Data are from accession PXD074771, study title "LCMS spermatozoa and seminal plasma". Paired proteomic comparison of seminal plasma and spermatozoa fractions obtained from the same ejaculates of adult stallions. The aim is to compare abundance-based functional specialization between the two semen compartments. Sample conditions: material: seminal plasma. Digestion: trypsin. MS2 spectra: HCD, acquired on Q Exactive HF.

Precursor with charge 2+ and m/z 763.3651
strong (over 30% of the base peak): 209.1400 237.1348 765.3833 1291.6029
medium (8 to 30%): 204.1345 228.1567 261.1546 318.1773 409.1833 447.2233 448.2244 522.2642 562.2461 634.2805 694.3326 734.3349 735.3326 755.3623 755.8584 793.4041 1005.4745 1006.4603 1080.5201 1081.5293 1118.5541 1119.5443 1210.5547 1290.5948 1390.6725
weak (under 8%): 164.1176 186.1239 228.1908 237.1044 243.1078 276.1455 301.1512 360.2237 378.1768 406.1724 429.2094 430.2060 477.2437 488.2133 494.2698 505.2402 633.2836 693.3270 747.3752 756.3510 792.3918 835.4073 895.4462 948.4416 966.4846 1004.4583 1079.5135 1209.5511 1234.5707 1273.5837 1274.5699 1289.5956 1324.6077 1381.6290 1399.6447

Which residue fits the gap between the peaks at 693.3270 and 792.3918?
For a gap of 99.0648, the match is valine (V), with residue mass 99.0684.

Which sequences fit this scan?
HVGDLGNVTADENGK, near certain

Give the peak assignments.
209.1400 [a2], 237.1348 [b2], 204.1345 [y2], 409.1833 [b4], 318.1773 [y3], 447.2233 [y4], 734.3349 [y7], 562.2461 [y5], 522.2642 [b5], 792.3918 [b8], 693.3270 [b7], 633.2836 [y6], 1004.4583 [y10], 301.1512 [y3-17], 276.1455 [b3-18], 1289.5956 [y13], 1079.5135 [b11], 429.2094 [y4-18], 186.1239 [y2-18], 494.2698 [a5]

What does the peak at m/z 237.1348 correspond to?
m/z 237.1348 is labelled b2, which refers to the first 2 residues (HV), charge 1+.

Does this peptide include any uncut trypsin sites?
Missed sites: 0.

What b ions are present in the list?
b2, b4, b5, b7, b8 and b11.

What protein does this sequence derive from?
Superoxide dismutase [Cu-Zn] (SOD1, P00443), residues 81 to 95.